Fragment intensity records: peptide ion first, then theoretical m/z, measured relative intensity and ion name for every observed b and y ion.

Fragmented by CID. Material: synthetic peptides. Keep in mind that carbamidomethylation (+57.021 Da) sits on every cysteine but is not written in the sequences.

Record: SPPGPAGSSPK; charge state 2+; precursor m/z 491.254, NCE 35
147.113 1 y1
185.092 17 b2
244.166 1 y2
282.145 3 b3
322.174 3 y7²⁺
331.198 1 y3
339.166 4 b4
350.685 1 y8²⁺
399.211 77 y9²⁺
418.230 1 y4
436.219 1 b5
447.738 22 y10²⁺
475.251 2 y5
507.256 1 b6
546.288 1 y6
564.278 1 b7
643.341 10 y7
651.310 1 b8
700.362 12 y8
738.342 1 b9
797.415 100 y9
835.394 1 b10
894.468 1 y10

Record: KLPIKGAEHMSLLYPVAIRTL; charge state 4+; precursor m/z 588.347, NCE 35
170.123 1 b3²⁺
194.144 1 b5³⁺
195.129 1 y3²⁺
213.151 1 b6³⁺
233.150 1 y2
242.186 1 b2
251.671 1 y4²⁺
279.845 1 b8³⁺
287.190 1 y5²⁺
290.713 1 b5²⁺
325.531 1 b9³⁺
336.724 1 y6²⁺
339.239 1 b3
369.211 1 b10³⁺
385.250 58 y7²⁺
389.251 2 y3
398.222 1 b11³⁺
419.263 1 b8²⁺
435.916 1 b12³⁺
452.323 1 b4
466.782 8 y8²⁺
473.611 5 b13³⁺
487.793 1 b9²⁺
502.335 9 y4
505.290 1 y13³⁺
523.324 1 y9²⁺
548.304 1 y14³⁺
553.313 1 b10²⁺
560.316 1 b15³⁺
571.983 1 y15³⁺
573.372 28 y5
580.418 1 b5
593.339 3 b16³⁺
596.829 1 b11²⁺
617.018 12 b17³⁺
623.382 1 y11²⁺
633.689 1 y17³⁺
637.440 1 b6
653.371 2 b12²⁺
654.713 2 b18³⁺
671.384 1 y18³⁺
672.440 7 y6
703.734 1 y19³⁺
708.477 1 b7
709.913 27 b13²⁺
740.429 6 b20³⁺
741.429 3 y20³⁺
757.432 1 y13²⁺
769.493 18 y7
791.445 100 b14²⁺
837.519 1 b8
857.471 1 y15²⁺
885.982 1 y16²⁺
889.505 4 b16²⁺
925.024 2 b17²⁺
932.556 1 y8
950.030 1 y17²⁺
974.578 1 b9
981.566 1 b18²⁺
1045.641 1 y9
1059.616 1 b19²⁺
1105.619 1 b10
1158.724 1 y10
1192.651 1 b11

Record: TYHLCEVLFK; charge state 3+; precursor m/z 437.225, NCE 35
147.113 4 y1
204.136 3 y3²⁺
253.670 6 y4²⁺
258.134 1 b4²⁺
265.118 3 b2
294.181 17 y2
318.192 1 y5²⁺
338.150 13 b5²⁺
398.207 9 y6²⁺
402.177 34 b3
402.671 34 b6²⁺
407.265 100 y3
452.205 18 b7²⁺
454.749 11 y7²⁺
506.334 39 y4
508.747 6 b8²⁺
515.261 7 b4
523.279 44 y8²⁺
582.281 3 b9²⁺
604.810 99 y9²⁺
635.376 30 y5
675.292 6 b5
795.407 3 y6
804.334 25 b6
903.403 6 b7
908.491 2 y7
1016.487 2 b8

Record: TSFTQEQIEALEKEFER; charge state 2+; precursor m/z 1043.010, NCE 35
304.162 1 y2
336.155 1 b3
437.203 4 b4
451.230 18 y3
511.269 1 y8²⁺
565.262 3 b5
580.273 21 y4
632.333 2 y10²⁺
694.304 6 b6
696.362 2 y11²⁺
708.367 49 y5
753.378 2 b13²⁺
760.883 5 y12²⁺
822.363 6 b7
824.912 7 y13²⁺
837.410 48 y6
875.436 40 y14²⁺
891.433 2 b15²⁺
935.447 10 b8
948.971 42 y15²⁺
950.494 49 y7
955.955 1 b16²⁺
992.487 8 y16²⁺
1021.531 100 y8
1064.490 6 b9
1135.527 7 b10
1150.574 89 y9
1248.611 7 b11
1263.658 55 y10
1377.653 7 b12
1391.717 37 y11
1505.748 2 b13
1520.759 32 y12
1634.791 9 b14
1648.818 7 y13
1749.865 3 y14
1781.859 3 b15
1896.934 1 y15
1910.902 6 b16

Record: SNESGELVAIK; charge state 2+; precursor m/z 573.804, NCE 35
202.082 20 b2
260.197 7 y2
272.197 1 y5²⁺
331.125 59 b3
331.234 59 y3
365.229 1 y7²⁺
408.745 1 y8²⁺
418.157 11 b4
430.302 16 y4
473.266 4 y9²⁺
475.178 2 b5
530.288 5 y10²⁺
543.386 17 y5
604.221 4 b6
672.429 8 y6
717.305 7 b7
729.451 54 y7
816.373 100 b8
816.483 100 y8
887.411 7 b9
945.525 51 y9
1000.495 24 b10
1059.568 1 y10

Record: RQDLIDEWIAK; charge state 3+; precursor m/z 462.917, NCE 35
143.087 1 b2²⁺
147.113 5 y1
166.121 1 y3²⁺
218.150 7 y2
257.143 8 b4²⁺
259.160 3 y4²⁺
285.167 2 b2
313.685 50 b5²⁺
323.682 3 y5²⁺
331.234 6 y3
371.198 14 b6²⁺
381.195 28 y6²⁺
400.194 17 b3
437.737 23 y7²⁺
494.279 1 y8²⁺
513.278 100 b4
517.313 14 y4
528.759 7 b8²⁺
585.301 28 b9²⁺
615.822 12 y10²⁺
620.820 36 b10²⁺
626.362 30 b5
646.356 11 y5
741.389 4 b6
761.383 89 y6
870.432 1 b7
874.467 6 y7
987.551 1 y8
1056.511 1 b8

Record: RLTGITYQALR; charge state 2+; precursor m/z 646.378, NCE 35
270.192 6 b2
271.176 13 b5²⁺
288.203 7 y2
359.240 9 y3
371.240 9 b3
376.208 1 y6²⁺
403.232 3 b7²⁺
428.262 7 b4
461.261 1 y8²⁺
467.261 8 b8²⁺
487.299 7 y4
502.780 15 b9²⁺
541.346 28 b5
559.322 5 b10²⁺
568.327 4 y10²⁺
642.393 1 b6
650.362 8 y5
751.410 31 y6
805.457 27 b7
864.494 8 y7
921.515 24 y8
933.515 47 b8
1004.552 79 b9
1022.563 64 y9
1117.636 100 b10
1135.647 69 y10

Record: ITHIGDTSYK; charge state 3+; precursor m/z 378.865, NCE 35
147.113 1 y1
176.603 1 b3²⁺
199.108 1 y3²⁺
215.139 1 b2
233.145 1 b4²⁺
249.632 2 y4²⁺
261.655 1 b5²⁺
307.145 1 y5²⁺
310.176 2 y2
319.169 5 b6²⁺
335.656 1 y6²⁺
352.198 7 b3
369.693 2 b7²⁺
392.198 3 y7²⁺
397.208 4 y3
413.209 1 b8²⁺
460.727 5 y8²⁺
465.282 1 b4
494.740 3 b9²⁺
498.256 5 y4
511.251 100 y9²⁺
522.303 1 b5
613.283 2 y5
637.330 1 b6
670.304 5 y6
738.378 1 b7
783.388 4 y7
825.410 1 b8

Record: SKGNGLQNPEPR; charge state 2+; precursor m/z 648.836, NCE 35
216.134 10 b2
272.172 85 y2
273.156 9 b3
343.185 1 b7²⁺
387.199 9 b4
400.206 2 b8²⁺
401.214 3 y3
427.230 4 y7²⁺
444.220 46 b5
498.267 73 y4
513.254 2 b10²⁺
541.273 8 y10²⁺
557.304 13 b6
561.781 3 b11²⁺
605.320 20 y11²⁺
612.310 62 y5
685.363 14 b7
740.369 39 y6
799.406 29 b8
853.453 14 y7
896.458 2 b9
910.474 41 y8
1024.517 19 y9
1025.501 100 b10
1081.538 83 y10
1122.554 5 b11